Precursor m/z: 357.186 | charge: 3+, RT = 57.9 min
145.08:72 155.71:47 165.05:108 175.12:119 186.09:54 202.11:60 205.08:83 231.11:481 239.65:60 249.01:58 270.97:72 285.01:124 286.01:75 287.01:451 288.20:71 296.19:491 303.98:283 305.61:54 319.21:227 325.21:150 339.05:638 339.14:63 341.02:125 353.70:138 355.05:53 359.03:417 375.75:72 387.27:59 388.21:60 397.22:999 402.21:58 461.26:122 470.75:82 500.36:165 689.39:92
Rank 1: EFSDIFRR
Reliability: 99%
Other possibilities: none
Modified residues: none; Elemental formula: C48H72N14O14; Bonds covered: 6 of 7; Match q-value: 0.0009; Precursor neutral mass: 1068.536 Da; Stretches of unproven order: F6-R7
Labelled peaks: y1 = 175.12 | y3(2+) = 239.65 | y4(2+) = 296.19 | y5(2+) = 353.70 | y6-H2O(2+) = 388.21 | y6(2+) = 397.22 | y3-NH3 = 461.26 | y7(2+) = 470.75

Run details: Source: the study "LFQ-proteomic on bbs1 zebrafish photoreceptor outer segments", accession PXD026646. Source species: Danio rerio. Sample conditions: material: photoreceptor outer segments (retina); genotype: bbs1 knockout; time: adult, 5 months; extract: sucrose gradient enriched outer segments. Proteins were digested with trypsin. MS/MS on Q Exactive HF, fragmentation by HCD.